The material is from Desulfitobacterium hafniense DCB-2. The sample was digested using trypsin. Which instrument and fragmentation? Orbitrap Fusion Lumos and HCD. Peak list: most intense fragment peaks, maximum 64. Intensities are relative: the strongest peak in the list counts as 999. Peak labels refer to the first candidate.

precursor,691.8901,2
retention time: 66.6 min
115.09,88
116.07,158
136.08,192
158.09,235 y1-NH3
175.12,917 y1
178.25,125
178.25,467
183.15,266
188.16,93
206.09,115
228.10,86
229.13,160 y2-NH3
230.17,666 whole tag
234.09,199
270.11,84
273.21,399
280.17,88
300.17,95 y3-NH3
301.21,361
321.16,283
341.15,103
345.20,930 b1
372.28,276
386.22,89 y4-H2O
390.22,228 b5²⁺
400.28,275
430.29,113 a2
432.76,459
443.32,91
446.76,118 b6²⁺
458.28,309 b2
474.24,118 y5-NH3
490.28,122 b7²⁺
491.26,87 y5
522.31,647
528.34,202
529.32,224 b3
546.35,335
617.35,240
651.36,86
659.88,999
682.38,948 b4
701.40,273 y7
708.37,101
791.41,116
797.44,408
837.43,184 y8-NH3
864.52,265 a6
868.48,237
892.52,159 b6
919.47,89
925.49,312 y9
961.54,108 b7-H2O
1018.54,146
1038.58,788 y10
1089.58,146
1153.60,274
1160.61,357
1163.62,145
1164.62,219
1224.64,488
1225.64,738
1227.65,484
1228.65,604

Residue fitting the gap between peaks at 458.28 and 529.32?
The gap is 71.04, which matches alanine (A), residue mass 71.04.

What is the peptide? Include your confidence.
[+229.1629]-DIAH[+15.9949]PISSAAR
Confidence in the match: 0.90